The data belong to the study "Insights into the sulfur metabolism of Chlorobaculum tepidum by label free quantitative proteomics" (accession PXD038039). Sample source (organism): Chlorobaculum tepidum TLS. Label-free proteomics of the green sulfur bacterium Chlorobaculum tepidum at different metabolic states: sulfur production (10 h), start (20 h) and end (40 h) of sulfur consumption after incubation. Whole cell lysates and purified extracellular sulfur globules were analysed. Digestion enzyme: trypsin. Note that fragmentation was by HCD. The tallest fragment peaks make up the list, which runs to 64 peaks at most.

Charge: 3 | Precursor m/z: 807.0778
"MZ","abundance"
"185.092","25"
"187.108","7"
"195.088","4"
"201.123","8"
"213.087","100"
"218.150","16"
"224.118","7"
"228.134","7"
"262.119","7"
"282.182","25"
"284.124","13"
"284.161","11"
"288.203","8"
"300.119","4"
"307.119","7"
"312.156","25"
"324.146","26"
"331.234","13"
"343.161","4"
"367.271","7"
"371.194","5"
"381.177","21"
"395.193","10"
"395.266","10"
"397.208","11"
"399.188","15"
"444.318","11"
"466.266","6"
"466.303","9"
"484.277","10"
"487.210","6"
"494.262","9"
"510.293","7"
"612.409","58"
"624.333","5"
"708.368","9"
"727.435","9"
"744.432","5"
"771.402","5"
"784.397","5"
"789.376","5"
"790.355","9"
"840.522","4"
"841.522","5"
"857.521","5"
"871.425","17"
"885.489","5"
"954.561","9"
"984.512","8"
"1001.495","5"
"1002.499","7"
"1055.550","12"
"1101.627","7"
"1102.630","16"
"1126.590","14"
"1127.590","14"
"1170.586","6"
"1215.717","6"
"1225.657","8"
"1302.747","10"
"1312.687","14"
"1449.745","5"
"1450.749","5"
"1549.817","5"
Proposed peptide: WHYVEGVVHSVAALYGFSEIR - almost certain, 99%
Mods: none
Elemental formula: C114H163N29O30
Precursor error: -0.2 ppm
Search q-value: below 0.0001
Annotated peaks:
y2: 288.203
y6: 708.368
y8: 984.512
y9: 1055.550
y10: 1126.590
y11: 1225.657
y12: 1312.687
y13: 1449.745
b2: 324.146
b3: 487.210
y10 13C: 1127.590
y13 13C: 1450.749